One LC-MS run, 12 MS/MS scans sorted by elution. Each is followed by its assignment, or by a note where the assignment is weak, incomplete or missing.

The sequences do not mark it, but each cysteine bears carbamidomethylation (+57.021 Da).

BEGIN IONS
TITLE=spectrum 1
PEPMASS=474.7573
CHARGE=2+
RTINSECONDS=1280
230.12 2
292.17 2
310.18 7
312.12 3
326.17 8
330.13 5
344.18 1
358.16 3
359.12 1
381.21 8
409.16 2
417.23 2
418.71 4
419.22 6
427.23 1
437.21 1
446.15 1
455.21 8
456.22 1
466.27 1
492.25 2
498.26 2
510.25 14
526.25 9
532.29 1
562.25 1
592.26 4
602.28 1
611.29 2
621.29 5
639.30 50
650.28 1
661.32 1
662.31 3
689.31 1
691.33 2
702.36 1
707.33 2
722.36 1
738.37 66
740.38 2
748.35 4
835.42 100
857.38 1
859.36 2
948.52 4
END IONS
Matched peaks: nothing assigned
Putative peptide: no confident match
Measured neutral mass: 947.500 Da

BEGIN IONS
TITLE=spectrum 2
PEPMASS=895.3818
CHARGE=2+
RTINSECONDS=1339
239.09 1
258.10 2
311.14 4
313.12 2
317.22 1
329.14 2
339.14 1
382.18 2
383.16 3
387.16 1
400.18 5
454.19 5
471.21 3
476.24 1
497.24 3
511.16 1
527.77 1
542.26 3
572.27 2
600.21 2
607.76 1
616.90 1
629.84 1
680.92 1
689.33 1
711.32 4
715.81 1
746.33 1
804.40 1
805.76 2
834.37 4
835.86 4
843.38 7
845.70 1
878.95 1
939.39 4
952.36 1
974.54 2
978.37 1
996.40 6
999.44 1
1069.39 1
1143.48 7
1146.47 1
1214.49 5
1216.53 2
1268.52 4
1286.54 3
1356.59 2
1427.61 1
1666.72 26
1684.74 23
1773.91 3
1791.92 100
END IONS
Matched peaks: nothing assigned
Putative peptide: no confident match
Measured neutral mass: 1788.749 Da

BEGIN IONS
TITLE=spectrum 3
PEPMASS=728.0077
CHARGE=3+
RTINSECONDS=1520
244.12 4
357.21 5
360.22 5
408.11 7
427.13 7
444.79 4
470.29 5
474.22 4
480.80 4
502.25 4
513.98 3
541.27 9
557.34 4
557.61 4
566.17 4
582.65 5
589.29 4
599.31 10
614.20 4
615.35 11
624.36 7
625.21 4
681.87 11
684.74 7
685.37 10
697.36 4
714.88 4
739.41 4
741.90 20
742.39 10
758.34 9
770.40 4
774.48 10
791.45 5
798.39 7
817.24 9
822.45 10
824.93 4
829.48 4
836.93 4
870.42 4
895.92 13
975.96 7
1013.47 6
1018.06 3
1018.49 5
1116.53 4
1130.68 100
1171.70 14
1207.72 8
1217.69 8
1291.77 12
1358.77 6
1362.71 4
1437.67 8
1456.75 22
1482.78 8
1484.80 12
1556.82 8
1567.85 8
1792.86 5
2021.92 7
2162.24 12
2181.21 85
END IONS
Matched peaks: nothing assigned
Putative peptide: none found
Measured neutral mass: 2181.001 Da

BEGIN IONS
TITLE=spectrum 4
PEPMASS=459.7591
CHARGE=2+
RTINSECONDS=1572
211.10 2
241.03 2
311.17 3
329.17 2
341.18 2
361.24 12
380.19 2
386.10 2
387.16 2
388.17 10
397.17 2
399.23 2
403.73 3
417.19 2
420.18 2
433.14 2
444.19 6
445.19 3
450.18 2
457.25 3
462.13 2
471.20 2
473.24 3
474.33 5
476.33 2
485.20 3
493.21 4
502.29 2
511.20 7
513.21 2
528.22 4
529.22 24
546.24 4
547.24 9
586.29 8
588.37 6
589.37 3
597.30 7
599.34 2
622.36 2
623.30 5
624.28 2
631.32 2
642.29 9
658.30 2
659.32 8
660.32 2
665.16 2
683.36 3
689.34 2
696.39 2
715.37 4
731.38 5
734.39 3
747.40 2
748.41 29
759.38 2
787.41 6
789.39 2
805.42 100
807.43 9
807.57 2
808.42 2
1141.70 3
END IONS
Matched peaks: nothing assigned
Putative peptide: unassigned
Measured neutral mass: 917.504 Da

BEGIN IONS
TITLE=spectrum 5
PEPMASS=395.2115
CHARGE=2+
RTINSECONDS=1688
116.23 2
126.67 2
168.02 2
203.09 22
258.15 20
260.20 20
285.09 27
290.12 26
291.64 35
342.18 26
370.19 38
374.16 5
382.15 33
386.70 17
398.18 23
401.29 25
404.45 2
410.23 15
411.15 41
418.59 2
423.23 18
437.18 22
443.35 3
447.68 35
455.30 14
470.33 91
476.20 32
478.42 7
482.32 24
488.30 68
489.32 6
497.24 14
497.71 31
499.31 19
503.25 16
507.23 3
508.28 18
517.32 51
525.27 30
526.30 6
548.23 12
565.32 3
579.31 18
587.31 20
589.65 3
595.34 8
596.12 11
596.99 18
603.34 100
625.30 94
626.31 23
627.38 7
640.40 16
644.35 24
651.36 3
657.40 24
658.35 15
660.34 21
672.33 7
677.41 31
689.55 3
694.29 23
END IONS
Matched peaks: nothing assigned
Putative peptide: no confident match
Measured neutral mass: 788.408 Da

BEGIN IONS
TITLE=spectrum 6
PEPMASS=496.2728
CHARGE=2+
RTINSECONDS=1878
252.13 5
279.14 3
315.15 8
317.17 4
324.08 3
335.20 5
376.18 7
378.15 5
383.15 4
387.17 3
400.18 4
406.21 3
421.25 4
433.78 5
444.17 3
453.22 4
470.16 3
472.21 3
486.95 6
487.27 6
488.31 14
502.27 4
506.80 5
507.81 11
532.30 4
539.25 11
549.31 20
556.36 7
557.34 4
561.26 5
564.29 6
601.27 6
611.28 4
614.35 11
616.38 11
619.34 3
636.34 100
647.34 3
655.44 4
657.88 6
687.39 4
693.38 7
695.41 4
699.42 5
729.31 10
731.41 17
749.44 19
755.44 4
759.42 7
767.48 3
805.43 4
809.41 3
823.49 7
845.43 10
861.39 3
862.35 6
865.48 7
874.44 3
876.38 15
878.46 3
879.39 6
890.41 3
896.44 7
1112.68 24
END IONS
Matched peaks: 421.25 (y3), 487.27 (precursor-H2O^2), 549.31 (y4), 636.34 (y5), 731.41 (y6-H2O), 749.44 (y6)
Putative peptide: GANLSQVFR
Certainty: possible, 55%
Could also be: -
Measured neutral mass: 990.531 Da

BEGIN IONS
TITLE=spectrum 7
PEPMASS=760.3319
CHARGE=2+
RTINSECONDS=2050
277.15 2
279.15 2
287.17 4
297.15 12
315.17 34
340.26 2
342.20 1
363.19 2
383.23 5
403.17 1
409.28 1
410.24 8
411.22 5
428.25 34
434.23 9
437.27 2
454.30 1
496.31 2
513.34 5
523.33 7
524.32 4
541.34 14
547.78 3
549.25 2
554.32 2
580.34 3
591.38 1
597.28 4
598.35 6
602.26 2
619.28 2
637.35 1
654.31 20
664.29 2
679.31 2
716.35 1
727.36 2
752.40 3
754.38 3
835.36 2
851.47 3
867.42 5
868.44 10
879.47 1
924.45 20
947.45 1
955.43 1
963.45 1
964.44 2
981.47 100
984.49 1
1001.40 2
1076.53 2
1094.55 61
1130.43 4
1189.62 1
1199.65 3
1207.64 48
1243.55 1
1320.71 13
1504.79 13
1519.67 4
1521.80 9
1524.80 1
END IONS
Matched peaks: 277.15 (b2), 549.25 (y5), 679.31 (b5), 1130.43 (y9)
Putative peptide: YLLECYEGGMER
Certainty: possible, 40%
Could also be: -
Measured neutral mass: 1518.649 Da

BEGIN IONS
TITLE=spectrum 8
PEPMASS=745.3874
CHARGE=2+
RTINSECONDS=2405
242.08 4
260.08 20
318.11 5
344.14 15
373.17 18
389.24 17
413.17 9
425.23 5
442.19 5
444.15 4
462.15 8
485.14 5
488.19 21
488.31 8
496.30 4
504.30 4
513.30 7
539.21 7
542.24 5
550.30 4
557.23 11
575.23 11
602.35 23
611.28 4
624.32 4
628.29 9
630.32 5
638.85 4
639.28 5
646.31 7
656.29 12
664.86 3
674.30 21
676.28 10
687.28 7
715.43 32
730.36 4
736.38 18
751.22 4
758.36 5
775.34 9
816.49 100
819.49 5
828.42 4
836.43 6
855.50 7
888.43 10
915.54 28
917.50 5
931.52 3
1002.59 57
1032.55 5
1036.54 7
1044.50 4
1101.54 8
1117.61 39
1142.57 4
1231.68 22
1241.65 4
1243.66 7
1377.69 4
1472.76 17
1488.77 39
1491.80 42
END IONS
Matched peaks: nothing assigned
Putative peptide: none found
Measured neutral mass: 1488.760 Da

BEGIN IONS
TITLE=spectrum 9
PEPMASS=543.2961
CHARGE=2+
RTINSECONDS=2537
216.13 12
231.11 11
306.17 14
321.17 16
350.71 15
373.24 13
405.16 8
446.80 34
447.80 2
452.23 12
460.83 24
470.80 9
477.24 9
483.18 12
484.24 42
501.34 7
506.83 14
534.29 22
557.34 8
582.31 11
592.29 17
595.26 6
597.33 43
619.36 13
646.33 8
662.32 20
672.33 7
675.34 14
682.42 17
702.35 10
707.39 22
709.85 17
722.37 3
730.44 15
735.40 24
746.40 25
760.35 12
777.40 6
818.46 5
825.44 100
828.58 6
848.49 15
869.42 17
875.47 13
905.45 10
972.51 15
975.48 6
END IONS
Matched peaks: 321.17 (y3), 484.24 (y4), 534.29 (precursor-H2O^2), 597.33 (y5), 825.44 (y7), 972.51 (y8)
Putative peptide: LFDLIYSSK
Certainty: probable, 90%
Could also be: -
Chemical formula: C52H80N10O15; Matched intensity: 31%; Backbone bonds with an ion: 5 of 8; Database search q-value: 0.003; Measured neutral mass: 1084.578 Da

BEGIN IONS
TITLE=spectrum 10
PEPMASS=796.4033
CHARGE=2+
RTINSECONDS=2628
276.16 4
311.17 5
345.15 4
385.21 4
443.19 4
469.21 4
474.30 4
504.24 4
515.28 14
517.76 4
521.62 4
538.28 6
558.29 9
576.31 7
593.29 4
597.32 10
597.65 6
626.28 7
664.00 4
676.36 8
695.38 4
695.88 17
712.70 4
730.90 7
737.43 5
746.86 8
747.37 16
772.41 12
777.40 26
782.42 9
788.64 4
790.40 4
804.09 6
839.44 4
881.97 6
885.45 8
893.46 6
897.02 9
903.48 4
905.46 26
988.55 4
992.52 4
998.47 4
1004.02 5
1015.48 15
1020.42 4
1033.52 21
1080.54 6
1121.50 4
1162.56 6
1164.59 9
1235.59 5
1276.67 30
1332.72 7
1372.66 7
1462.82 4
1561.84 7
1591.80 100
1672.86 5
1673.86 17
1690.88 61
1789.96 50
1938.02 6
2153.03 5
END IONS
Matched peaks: nothing assigned
Putative peptide: no confident match
Measured neutral mass: 1590.792 Da
Some peaks fit a peptide that may have been co-isolated: HILIDRDENGILATEVFSEQQTSDDVLK/4 at m/z 797.15, with 777.40 (y7), 905.46 (y8), 992.52 (b8), 1033.52 (y9), 1162.56 (y10), 1276.67 (b11), 1561.84 (b14), 1690.88 (b15)

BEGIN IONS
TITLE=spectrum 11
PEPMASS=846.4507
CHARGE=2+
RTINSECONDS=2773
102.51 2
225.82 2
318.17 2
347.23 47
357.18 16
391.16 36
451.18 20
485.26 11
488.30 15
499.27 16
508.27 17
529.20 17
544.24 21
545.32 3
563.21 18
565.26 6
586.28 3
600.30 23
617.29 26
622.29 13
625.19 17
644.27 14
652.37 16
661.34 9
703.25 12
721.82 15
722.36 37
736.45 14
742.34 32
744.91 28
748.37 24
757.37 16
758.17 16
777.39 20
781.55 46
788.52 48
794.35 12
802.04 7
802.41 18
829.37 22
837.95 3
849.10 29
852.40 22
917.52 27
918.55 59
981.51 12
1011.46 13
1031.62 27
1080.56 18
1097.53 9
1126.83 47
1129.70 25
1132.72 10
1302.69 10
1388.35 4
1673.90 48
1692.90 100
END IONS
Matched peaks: nothing assigned
Putative peptide: no reliable match
Measured neutral mass: 1690.887 Da

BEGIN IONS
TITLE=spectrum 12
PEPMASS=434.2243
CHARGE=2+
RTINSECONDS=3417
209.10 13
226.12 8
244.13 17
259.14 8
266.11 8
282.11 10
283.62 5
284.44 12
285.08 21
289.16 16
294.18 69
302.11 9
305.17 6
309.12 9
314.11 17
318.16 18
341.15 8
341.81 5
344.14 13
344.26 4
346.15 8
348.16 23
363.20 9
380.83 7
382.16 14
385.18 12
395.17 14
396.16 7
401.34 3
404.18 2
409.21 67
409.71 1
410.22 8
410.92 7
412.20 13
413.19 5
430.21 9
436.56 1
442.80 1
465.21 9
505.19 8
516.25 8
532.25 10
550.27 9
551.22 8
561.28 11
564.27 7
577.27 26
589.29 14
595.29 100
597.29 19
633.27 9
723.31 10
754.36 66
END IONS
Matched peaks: nothing assigned
Putative peptide: no confident match
Measured neutral mass: 866.434 Da

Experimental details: Biological source: Flavobacterium johnsoniae. Digested with trypsin. Data acquired on timsTOF Pro.